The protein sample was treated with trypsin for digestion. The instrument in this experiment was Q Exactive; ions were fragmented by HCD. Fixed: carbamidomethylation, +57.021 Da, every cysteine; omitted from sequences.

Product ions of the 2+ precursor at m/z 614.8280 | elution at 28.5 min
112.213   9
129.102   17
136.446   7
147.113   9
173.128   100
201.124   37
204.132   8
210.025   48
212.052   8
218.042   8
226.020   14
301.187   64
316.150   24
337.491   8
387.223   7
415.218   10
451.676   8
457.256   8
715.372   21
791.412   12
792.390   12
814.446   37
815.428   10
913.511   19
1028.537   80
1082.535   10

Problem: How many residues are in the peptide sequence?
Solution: A total of 11 residues.

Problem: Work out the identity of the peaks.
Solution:
- y1-H2O+, 129.102
- y1+, 147.113
- a2+, 173.128
- b2+, 201.124
- b3+, 316.150
- a4+, 387.223
- b4+, 415.218
- y8++, 457.256
- y6+, 715.372
- y7+, 814.446
- y8+, 913.511
- y9+, 1028.537
- b10+, 1082.535

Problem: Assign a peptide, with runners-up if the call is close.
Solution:
  TVDVVERPADK [near certain]

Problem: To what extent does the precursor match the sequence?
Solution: The m/z calculates to 614.8302, so the error is -3.6 ppm.